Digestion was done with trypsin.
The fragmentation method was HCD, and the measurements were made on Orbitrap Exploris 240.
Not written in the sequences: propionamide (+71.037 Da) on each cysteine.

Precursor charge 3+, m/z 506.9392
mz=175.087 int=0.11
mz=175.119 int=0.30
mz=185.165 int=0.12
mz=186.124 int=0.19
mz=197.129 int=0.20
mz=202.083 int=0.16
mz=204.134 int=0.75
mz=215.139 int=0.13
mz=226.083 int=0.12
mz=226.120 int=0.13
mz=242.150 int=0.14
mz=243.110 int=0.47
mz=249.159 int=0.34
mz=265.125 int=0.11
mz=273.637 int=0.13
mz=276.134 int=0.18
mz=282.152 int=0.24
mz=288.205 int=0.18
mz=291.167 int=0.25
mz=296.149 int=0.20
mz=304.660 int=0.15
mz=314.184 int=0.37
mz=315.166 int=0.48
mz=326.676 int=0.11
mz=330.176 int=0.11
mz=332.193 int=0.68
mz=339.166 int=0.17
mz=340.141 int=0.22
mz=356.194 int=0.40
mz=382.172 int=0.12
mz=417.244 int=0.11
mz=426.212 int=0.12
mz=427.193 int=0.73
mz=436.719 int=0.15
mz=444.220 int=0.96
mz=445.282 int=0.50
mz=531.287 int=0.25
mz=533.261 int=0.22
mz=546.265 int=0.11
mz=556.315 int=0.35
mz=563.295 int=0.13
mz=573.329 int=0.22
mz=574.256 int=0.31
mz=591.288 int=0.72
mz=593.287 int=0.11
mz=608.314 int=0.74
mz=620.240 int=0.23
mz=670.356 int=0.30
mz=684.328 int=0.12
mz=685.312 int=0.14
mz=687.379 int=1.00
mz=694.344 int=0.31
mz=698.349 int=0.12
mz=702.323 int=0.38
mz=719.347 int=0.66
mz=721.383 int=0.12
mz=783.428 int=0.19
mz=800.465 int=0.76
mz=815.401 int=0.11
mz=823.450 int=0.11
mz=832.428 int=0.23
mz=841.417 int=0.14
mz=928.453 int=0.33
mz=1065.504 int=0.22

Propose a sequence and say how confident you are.
- KNSNFQLNQLQGK	99%

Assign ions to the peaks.
687.379 -> y6, 444.220 -> b4, 800.465 -> y7, 204.134 -> y2, 427.193 -> b4-NH3, 591.288 -> b5, 332.193 -> y3, 719.347 -> b6, 445.282 -> y4, 315.166 -> y3-NH3, 243.110 -> int(NQ), 356.194 -> int(QLN), 702.323 -> b6-NH3, 314.184 -> y3-H2O, 556.315 -> y5-NH3, 928.453 -> b8-H2O, 574.256 -> b5-NH3, 670.356 -> y6-NH3, 832.428 -> b7, 573.329 -> y5, 296.149 -> b5²⁺, 783.428 -> y7-NH3, 186.124 -> y2-H2O, 276.134 -> int(FQ), 202.083 -> int(NS), 242.150 -> int(QL), 226.120 -> b2-NH3, 563.295 -> a5, 426.212 -> b4-H2O, 330.176 -> b3, 815.401 -> b7-NH3